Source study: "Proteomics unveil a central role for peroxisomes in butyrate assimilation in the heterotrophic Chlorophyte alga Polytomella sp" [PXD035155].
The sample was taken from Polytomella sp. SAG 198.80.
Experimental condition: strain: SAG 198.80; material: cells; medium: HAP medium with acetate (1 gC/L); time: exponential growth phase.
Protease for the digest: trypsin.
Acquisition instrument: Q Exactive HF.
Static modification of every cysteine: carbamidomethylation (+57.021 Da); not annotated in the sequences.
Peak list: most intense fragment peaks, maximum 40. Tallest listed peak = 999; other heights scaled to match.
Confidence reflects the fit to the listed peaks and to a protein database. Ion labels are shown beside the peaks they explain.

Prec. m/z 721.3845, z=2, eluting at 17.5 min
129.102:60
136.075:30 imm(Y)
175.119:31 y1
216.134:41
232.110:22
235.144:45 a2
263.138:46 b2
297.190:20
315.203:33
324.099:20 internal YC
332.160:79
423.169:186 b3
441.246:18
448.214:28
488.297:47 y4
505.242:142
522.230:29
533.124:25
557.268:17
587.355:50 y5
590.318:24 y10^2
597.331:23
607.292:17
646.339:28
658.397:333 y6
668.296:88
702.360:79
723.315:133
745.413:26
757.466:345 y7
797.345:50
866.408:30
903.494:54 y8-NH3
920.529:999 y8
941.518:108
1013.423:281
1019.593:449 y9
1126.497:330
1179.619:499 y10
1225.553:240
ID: VYCVYVAVGQKR, probability 99%
Molecular formula: C65H104N18O17S
Precursor mass error: -0.2 ppm
Bond coverage: 8 of 11
Source protein: ATP synthase subunit alpha (PPAR00522_LOCUS16928, A0A7S0V9Y1)
Precursor neutral mass: 1440.754 Da
Order not shown by the fragments: V1-Y2, G9-K11